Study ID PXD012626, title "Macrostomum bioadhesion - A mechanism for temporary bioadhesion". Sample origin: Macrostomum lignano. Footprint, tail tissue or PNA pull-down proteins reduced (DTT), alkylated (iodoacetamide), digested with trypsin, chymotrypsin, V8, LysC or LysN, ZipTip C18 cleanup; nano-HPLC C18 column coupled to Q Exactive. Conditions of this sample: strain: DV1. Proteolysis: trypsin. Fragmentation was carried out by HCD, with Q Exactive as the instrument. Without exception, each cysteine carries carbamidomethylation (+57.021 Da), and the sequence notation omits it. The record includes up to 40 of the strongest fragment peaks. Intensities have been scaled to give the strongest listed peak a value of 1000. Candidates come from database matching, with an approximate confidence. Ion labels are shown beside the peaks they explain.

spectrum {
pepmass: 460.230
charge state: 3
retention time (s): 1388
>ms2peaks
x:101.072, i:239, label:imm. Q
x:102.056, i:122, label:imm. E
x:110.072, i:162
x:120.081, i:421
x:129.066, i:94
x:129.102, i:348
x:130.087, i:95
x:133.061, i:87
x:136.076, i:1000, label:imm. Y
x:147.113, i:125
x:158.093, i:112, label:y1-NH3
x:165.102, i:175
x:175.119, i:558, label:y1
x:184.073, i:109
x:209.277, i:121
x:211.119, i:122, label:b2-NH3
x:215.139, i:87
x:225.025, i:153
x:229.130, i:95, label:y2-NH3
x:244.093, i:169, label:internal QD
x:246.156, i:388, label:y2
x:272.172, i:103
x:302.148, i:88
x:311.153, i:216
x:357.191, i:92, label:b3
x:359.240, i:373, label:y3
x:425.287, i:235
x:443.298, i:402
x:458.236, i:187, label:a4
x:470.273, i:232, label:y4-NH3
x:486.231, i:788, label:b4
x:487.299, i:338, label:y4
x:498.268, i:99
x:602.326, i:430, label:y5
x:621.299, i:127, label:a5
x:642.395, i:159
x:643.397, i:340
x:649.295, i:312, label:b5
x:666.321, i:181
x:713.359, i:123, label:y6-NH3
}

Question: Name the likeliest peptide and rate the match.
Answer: AREEYQDQLAR, very strong

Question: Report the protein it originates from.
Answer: Uncharacterized protein (BOX15_Mlig006034g2, A0A267E5W2), residues 126 to 136 (not unique: other genes encoding it, 2).